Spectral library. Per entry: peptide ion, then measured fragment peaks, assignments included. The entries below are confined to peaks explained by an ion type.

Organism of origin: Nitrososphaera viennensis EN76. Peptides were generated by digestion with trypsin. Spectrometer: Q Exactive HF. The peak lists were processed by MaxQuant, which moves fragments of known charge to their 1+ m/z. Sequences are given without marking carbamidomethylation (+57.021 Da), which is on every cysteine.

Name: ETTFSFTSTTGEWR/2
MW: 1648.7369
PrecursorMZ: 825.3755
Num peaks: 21
120.081 402 imm(F)
175.119 100 y1+
213.087 130 b2-H2O+
221.128 168 internal-TF-CO
231.098 68 b2+
249.123 99 internal-TF
314.135 416 b3-H2O+
318.145 71 internal-TFS-H2O
332.145 61 b3+
336.153 73 internal-TFS
361.198 308 y2+
461.204 66 b4-H2O+
548.232 79 b5-H2O+
648.310 146 y5+
749.355 275 y6+
836.389 600 y7+
937.435 890 y8+
1084.506 559 y9+
1171.539 999 y10+
1318.604 365 y11+
1419.654 68 y12+
How sure: 0.99

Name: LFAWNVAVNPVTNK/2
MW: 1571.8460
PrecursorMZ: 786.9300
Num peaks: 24
120.081 316 imm(F)
129.102 183 y1-H2O+
159.091 340 imm(W)
171.112 75 internal-VA
197.128 128 internal-PV
233.165 581 a2+
258.124 140 internal-AW
261.159 762 b2+
285.155 140 internal-NVA
301.129 169 internal-WN
332.196 388 b3+
362.203 235 y3+
372.166 82 internal-AWN
541.299 110 y5-NH3+
558.326 706 y5+
615.294 94 b5-NH3+
672.367 658 y6+
731.384 85 b6+
771.432 317 y7+
784.402 165 b7-H2O+
842.471 999 y8+
941.537 407 y9+
1055.579 553 y10+
1241.657 289 y11+
How sure: 0.98

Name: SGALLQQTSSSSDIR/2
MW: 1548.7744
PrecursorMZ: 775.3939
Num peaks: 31
145.061 94 b2+
175.119 132 y1+
199.180 31 internal-LL-CO
216.098 678 b3+
227.175 40 internal-LL
242.150 127 internal-LQ
257.124 51 internal-QQ
288.203 687 y2+
301.187 327 a4+
311.172 94 b4-H2O+
329.182 629 b4+
355.233 43 internal-LLQ
370.208 41 internal-LQQ
414.271 192 a5+
424.255 48 b5-H2O+
442.266 257 b5+
490.263 35 y4+
552.313 45 b6-H2O+
570.323 70 b6+
577.294 81 y5+
664.325 162 y6+
698.381 33 b7+
751.358 421 y7+
852.405 779 y8+
962.453 85 y9-H2O+
963.441 175 y9-NH3+
980.465 756 y9+
1090.511 232 y10-H2O+
1091.500 260 y10-NH3+
1108.523 999 y10+
1221.609 517 y11+
How sure: 0.99

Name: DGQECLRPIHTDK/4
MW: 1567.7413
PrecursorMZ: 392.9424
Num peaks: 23
110.071 393 imm(H)
129.102 269 y1-H2O+
130.086 170 y1-NH3+
133.043 143 imm(C(cam))
145.061 313 a2+
147.113 292 y1+
155.045 120 b2-H2O+
173.056 208 b2+
186.087 80 internal-GQ
239.114 76 internal-HT
250.626 73 y4++
262.140 164 y2+
363.187 294 y3+
424.741 66 y7-H2O++
500.246 200 y4+
625.818 123 y10-H2O++
710.383 329 y6+
866.484 314 y7+
979.570 398 y8+
1139.597 745 y9+
1250.630 859 y10-H2O+
1268.639 276 y10+
1379.672 999 y11-NH3+
How sure: 0.99